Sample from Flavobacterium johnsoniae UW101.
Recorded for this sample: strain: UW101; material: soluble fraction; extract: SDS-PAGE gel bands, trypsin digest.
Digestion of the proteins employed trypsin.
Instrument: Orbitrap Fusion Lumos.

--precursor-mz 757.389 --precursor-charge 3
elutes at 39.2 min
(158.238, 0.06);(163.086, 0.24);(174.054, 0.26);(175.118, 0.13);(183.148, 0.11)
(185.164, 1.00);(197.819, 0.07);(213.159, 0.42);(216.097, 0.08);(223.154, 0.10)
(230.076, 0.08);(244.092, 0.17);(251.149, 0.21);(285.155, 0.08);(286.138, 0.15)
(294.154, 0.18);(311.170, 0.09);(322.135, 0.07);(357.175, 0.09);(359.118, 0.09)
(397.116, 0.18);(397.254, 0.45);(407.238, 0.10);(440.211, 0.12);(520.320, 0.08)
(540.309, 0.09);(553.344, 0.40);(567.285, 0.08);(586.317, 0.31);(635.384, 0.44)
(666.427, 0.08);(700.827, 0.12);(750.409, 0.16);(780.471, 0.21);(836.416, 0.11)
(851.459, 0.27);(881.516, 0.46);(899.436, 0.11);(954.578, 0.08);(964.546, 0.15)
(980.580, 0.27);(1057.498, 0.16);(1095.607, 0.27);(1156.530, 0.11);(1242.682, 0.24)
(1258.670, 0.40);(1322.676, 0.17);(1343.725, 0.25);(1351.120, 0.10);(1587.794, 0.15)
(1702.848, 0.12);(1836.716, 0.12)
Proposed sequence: IVADGLNDETFDVTNIGVHLK (99%)
Theoretical neutral mass: 2269.1590 Da | Cleavages seen: 11 of 20 | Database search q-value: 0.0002 | Protein's organism: Flavobacterium johnsoniae | Order taken from the database: I1-V2, A3-N7, D8-E9, G17-V18, H19-K21
Marked peaks:
185.164 a2
881.516 y8
397.254 y3
213.159 b2
553.344 y5
980.580 y9
1095.607 y10
1343.725 y12
1242.682 y11
251.149 internal-HL
780.471 y7
294.154 internal-GVH
244.092 internal-ADG
1587.794 y14
286.138 internal-VAD
223.154 internal-HL-CO
407.238 internal-IGVH
357.175 internal-ADGL
359.118 internal-NDE
666.427 y6
285.155 internal-GLN
216.097 internal-TN
230.076 internal-ND